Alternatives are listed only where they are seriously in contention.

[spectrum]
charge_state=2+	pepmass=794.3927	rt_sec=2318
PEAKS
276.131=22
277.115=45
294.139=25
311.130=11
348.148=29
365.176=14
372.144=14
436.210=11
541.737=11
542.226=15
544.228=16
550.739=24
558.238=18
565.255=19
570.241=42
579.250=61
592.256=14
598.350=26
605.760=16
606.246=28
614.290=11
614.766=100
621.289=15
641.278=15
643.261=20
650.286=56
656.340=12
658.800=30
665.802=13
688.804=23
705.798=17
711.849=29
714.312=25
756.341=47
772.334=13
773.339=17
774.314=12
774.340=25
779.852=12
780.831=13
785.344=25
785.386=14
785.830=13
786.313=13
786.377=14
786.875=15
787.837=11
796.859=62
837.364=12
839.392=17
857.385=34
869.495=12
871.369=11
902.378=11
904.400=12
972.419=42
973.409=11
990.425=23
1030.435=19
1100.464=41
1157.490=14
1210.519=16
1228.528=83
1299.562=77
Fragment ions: precursor-H2O++ (785.39)
Rank 1: M[+15.9949]KIHSARQEETNK (prob. 20%); alternatively KENLLSLAC[+57.0215]QHQF (prob. 20%); alternatively anything else (prob. 60%)
The evidence is split between these peptides.
Neutral mass: 1586.771 Da

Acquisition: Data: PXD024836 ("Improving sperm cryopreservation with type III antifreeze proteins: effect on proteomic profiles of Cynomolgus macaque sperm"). Proteins were proteolysed with trypsin. Mass spectrometer used: timsTOF Pro.